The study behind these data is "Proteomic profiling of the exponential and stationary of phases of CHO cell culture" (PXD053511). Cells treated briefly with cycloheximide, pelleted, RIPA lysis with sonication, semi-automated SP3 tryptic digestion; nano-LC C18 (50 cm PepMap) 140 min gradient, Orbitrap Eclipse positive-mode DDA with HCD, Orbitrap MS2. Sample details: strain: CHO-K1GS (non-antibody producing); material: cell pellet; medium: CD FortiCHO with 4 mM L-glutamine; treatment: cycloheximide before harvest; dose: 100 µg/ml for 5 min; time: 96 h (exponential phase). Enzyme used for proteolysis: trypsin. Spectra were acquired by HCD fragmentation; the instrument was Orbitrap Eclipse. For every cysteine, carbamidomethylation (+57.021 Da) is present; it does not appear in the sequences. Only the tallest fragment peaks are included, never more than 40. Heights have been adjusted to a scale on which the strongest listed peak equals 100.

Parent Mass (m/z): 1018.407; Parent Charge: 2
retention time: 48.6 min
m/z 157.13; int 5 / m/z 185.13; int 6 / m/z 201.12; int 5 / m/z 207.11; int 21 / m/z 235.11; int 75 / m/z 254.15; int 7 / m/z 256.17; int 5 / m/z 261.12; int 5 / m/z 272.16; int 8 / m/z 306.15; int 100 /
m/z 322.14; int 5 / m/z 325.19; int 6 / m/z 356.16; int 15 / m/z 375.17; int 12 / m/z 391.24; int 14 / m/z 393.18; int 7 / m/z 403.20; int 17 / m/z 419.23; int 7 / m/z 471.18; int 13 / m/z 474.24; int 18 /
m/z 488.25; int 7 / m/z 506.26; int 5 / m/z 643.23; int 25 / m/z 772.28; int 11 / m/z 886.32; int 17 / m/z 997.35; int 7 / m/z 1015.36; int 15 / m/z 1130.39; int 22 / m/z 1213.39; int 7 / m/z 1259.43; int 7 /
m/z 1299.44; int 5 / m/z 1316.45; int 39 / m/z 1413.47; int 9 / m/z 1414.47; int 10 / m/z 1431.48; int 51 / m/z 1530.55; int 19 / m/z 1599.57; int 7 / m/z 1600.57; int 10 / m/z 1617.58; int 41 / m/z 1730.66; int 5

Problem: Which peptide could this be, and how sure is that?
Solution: YAALSVDGEDENEGDDHAE, probability 0.99

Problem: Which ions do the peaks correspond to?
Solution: [(157.13, "int AL-CO"), (185.13, "int AL"), (201.12, "int LS"), (207.11, "a2"), (235.11, "b2"), (254.15, "int ALS-H2O"), (256.17, "int AAL"), (272.16, "int ALS"), (306.15, "b3"), (356.16, "y3"), (391.24, "a4"), (419.23, "b4"), (471.18, "y4"), (488.25, "b5-H2O"), (506.26, "b5"), (643.23, "y6"), (772.28, "y7"), (886.32, "y8"), (997.35, "y9-H2O"), (1015.36, "y9"), (1130.39, "y10"), (1259.43, "y11"), (1299.44, "y12-NH3"), (1316.45, "y12"), (1413.47, "y13-H2O"), (1414.47, "y13-NH3"), (1431.48, "y13"), (1530.55, "y14"), (1599.57, "y15-H2O"), (1600.57, "y15-NH3"), (1617.58, "y15"), (1730.66, "y16")]

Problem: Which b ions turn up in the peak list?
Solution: b2, b3, b4 and b5.

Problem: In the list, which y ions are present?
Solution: y3, y4, y6, y7, y8, y9, y10, y11, y12, y13, y14, y15 and y16.

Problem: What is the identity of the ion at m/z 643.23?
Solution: What appears at m/z 643.23 is y6, namely the last 6 residues (GDDHAE), charge 1+.

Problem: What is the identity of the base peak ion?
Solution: Peak m/z 306.15 -> b3: the first 3 residues (YAA), charge 1+.